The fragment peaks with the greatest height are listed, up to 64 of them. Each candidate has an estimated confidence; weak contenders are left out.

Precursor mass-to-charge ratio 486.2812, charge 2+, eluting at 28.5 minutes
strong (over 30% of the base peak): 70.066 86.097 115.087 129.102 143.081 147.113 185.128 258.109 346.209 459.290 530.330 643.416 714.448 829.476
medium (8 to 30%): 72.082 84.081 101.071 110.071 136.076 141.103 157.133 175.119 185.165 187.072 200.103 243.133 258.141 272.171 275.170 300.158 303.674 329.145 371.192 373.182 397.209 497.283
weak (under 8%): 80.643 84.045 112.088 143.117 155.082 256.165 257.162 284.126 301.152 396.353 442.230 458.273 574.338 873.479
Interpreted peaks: 175.119 = y1; 530.330 = y4; 643.416 = y5; 714.448 = y6; 829.476 = y7; 143.081 = b2; 258.109 = b3; 329.145 = b4; 442.230 = b5; 115.087 = a2; 301.152 = a4; 157.133 = AI-CO internal; 185.128 = AI internal; 187.072 = AD internal; 243.133 = IE internal; 300.158 = DAI internal; 371.192 = ADAI internal; 84.045 = E-H2O immonium; 86.097 = L/I immonium; 112.088 = R-NH3 immonium
Likeliest peptide: AADAIELLR
Probability: 99%
Modifications: none | Elemental formula: C42H74N12O14 | Theoretical neutral mass: 970.5447 Da | Precursor error: +3.2 ppm | Matched intensity: 60% | Bond coverage: 5 of 8 | Residues the ladder does not order: E6-L8

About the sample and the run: Taxon: Burkholderia sp. H5.7(2011). Sample details: strain: SRS-46; genome: SAMN08567954; material: cells; treatment: untreated (no uranium); dose: 0 µM uranium; time: 1 day; medium: 4 M medium with 0.04% yeast extract. The protease here was trypsin. Instrument used: Q Exactive.